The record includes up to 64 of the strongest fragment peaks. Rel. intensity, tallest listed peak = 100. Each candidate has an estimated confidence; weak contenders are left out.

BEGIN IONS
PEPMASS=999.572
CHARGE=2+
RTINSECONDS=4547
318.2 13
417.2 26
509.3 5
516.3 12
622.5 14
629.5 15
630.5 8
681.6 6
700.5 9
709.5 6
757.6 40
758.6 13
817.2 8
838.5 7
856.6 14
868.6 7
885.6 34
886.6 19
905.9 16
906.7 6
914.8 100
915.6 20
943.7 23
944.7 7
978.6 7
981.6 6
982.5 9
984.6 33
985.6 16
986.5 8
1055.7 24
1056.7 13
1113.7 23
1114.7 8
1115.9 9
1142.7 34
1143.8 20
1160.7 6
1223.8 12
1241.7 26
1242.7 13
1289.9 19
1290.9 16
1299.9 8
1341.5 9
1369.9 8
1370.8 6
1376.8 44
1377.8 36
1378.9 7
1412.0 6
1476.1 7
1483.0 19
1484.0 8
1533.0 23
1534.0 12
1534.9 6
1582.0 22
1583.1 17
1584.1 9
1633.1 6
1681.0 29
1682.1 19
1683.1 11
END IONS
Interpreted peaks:
- 318.2: y3
- 417.2: y4
- 516.3: y5
- 629.5: y6
- 700.5: y7
- 757.6: y8
- 885.6: y9
- 984.6: y10
- 1055.7: y11
- 1142.7: y12
- 1289.9: y13
- 1376.8: y14
- 1476.1: y15
- 1533.0: y16
- 914.8: y19++
- 622.5: b7
- 709.5: b8
- 856.6: b9
- 943.7: b10
- 1113.7: b12
- 1241.7: b13
- 1369.9: b15
- 1483.0: b16
- 1582.0: b17
- 1681.0: b18
- 868.6: y9-NH3
- 838.5: b9-H2O
- 1223.8: b13-H2O
- 681.6: a8
- 630.5: y6 M+1
- 758.6: y8 M+1
- 886.6: y9 M+1
- 944.7: b10 M+1
- 985.6: y10 M+1
- 1056.7: y11 M+1
- 1114.7: b12 M+1
- 1143.8: y12 M+1
- 1242.7: b13 M+1
- 1290.9: y13 M+1
- 1370.8: b15 M+1
- 1377.8: y14 M+1
- 1484.0: b16 M+1
- 1534.0: y16 M+1
- 1583.1: b17 M+1
- 1682.1: b18 M+1
Top hit: GIPVVGVSFSAVQGALVVGNK [near certain, 99%]
Modifications: none | Formula: C91H152N24O26 | Calculated monoisotopic mass: 1997.1310 Da | Explained intensity: 84% | Bonds covered: 15 of 20 | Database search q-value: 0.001 | Source protein: D-proline reductase (Dithiol) proprotein PrdA (prdA, A0A9P3YR60) | Residues: 509-529 | Organism: Clostridioides difficile | Order not shown by the fragments: G1-I2, P3-V5, G19-K21

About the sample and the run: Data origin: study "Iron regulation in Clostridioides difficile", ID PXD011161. The origin of the sample is Clostridioides difficile 050-P50-2011. Cells lysed by sonication in urea/thiourea/CHAPS buffer, acetone precipitation, SDS-PAGE with lanes cut into 10 slices, in-gel trypsin digestion; nanoLC (self-packed C18, 80 min acetic acid/acetonitrile gradient) on an Orbitrap Elite. Sample conditions: material: cells (cytoplasmic proteome); genotype: wild type; treatment: low iron; dose: 0.2 µM iron; time: exponential growth phase; medium: Clostridium difficile minimal medium (CDMM). Cleavage enzyme: trypsin. Acquisition details: instrument LTQ Orbitrap Elite, fragmentation CID. Fragment m/z values are accurate only to about 0.5.